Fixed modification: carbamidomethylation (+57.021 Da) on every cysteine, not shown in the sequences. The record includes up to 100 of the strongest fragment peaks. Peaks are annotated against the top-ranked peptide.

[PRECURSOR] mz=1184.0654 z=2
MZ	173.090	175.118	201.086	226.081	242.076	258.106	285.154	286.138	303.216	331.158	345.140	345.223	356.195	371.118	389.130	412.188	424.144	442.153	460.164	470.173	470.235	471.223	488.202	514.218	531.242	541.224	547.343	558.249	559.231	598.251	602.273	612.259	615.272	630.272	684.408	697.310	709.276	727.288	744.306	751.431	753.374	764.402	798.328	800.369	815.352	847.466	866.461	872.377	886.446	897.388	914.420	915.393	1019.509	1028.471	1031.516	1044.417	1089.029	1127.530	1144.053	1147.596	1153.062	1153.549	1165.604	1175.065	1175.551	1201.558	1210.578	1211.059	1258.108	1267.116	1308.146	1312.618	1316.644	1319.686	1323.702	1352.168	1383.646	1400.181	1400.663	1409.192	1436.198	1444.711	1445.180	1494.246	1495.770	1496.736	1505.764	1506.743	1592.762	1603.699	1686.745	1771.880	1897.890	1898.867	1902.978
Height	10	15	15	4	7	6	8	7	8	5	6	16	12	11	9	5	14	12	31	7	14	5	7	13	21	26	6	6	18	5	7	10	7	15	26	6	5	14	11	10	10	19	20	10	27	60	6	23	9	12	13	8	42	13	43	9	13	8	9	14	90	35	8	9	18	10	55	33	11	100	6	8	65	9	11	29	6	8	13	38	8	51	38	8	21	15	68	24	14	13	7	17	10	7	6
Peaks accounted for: y1 at 175.118 | b4 at 470.235 | y7 at 764.402 | b8 at 872.377 | b10 at 1044.417 | parent-H2O++ at 1175.065 | parent-NH3++ at 1175.551 | y12 at 1323.702 | y14 at 1495.770 | y15-H2O at 1592.762 | b15 at 1603.699 | y18 at 1897.890
Leading candidate: RTPDGTEN[+0.9840]GDFLALDLGGTNFR
Confidence: 0.45

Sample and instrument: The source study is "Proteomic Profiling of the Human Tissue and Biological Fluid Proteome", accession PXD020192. Organism(s): Homo sapiens. Sample conditions: material: frontal cortex; clinical group: normal. The protease used was trypsin. Setup: Q Exactive HF, HCD.